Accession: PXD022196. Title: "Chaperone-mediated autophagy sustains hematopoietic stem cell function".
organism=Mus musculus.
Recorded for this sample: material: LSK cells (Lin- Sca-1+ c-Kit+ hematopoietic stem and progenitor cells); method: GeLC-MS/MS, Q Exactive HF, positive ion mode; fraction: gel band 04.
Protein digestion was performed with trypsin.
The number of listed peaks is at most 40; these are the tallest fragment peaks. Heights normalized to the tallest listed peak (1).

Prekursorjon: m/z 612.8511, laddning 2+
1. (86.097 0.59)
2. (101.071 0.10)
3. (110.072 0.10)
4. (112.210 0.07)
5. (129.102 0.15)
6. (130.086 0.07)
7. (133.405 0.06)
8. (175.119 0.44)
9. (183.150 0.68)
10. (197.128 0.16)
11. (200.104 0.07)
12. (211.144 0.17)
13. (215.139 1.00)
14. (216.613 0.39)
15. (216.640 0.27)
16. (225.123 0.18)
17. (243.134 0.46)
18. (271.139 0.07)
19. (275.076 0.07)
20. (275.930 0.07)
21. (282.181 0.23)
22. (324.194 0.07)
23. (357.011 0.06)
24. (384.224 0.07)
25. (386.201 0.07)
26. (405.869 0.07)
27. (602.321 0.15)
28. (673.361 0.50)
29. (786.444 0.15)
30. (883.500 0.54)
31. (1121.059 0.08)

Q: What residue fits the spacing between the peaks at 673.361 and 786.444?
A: Gap: 113.083 | Match: leucine or isoleucine (L/I) | Residue mass: 113.084

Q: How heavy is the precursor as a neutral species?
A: Mass (neutral) 1223.688 Da, computed as (m/z − 1.00728) × 2.

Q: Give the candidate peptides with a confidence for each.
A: ELVPIAAQLDR - 99%

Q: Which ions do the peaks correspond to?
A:
86.097	immonium L/I
101.071	immonium Q
175.119	y1
183.150	internal PI-CO
197.128	internal VP
200.104	internal AQ
211.144	internal PI
215.139	a2
225.123	b2-H2O
243.134	b2
271.139	internal AAQ
282.181	internal PIA
324.194	b3-H2O
384.224	internal IAAQ
386.201	y3-NH3
602.321	y5
673.361	y6
786.444	y7
883.500	y8

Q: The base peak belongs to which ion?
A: The annotation at m/z 215.139 is a2, which stands for the first 2 residues (EL), charge 1+, minus CO.

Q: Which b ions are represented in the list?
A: b2.

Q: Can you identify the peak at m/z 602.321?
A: m/z 602.321 is assigned as y5, that is, the last 5 residues (AQLDR), charge 1+.

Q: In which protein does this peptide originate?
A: Short-chain specific acyl-CoA dehydrogenase, mitochondrial (Acads, Q07417), residues 52 to 62.